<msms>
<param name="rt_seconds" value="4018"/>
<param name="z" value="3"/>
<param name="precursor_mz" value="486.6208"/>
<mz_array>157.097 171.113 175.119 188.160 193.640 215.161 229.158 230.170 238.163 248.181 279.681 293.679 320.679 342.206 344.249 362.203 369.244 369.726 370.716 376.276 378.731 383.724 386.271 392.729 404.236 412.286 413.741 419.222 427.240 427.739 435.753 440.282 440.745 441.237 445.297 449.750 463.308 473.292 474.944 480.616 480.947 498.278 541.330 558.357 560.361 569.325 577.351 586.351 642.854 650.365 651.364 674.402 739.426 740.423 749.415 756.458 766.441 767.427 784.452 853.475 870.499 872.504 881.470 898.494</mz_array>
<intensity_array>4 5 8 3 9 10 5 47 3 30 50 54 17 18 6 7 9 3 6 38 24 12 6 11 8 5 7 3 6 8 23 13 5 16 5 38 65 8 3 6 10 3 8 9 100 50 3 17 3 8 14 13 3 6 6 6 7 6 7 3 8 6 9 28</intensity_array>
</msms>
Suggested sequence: [TMT6plex]-RAEPTNPSK[TMT6plex]
P(correct): 99%
Modifications: a TMT 6/10/11-plex tag on the N-terminus and a TMT 6/10/11-plex tag on K9 | Calculated monoisotopic mass: 1456.8404 Da | Intensity explained: 67% | Bonds covered: 8 of 8 | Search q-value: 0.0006 | Protein: Apoptosis-associated speck-like protein containing a CARD (PYCARD, Q9ULZ3) | Position in protein: 150-158 | Neutral mass: 1456.841 Da | Cleavage: one end was not made by the enzyme | Order taken from the database: none
Marked peaks: y1 (376.28), y2 (463.31), y3 (560.36), y4 (674.40), y6 (872.50), b1 (386.27), b1²⁺ (193.64), b2²⁺ (229.16), b3 (586.35), b3²⁺ (293.68), b4²⁺ (342.21), b5 (784.45), b5²⁺ (392.73), b6 (898.49), b6²⁺ (449.75), b7²⁺ (498.28), y2-H2O (445.30), b2-NH3 (440.28), b3-NH3 (569.33), b5-H2O (766.44), b5-NH3 (767.43), b5-H2O²⁺ (383.72), b6-NH3 (881.47), b6-H2O²⁺ (440.75), b6-NH3²⁺ (441.24), a3 (558.36), a5 (756.46), a6 (870.50), parent-H2O³⁺ (480.62), parent-NH3³⁺ (480.95), whole tag (230.17)

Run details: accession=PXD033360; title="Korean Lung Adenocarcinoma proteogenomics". The biological source of the sample is Homo sapiens. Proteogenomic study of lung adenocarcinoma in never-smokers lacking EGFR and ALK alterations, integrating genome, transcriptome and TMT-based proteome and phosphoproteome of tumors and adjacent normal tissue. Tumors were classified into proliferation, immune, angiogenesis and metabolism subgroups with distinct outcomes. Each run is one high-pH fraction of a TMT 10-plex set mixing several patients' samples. Experimental condition: material: lung tissue; clinical group: never-smoker lung adenocarcinoma without EGFR or ALK alteration; extract: tryptic peptides, high-pH reversed-phase fraction, global proteome; fraction: 10. Cleavage enzyme: trypsin. Precursors were fragmented using HCD; instrument: Q Exactive.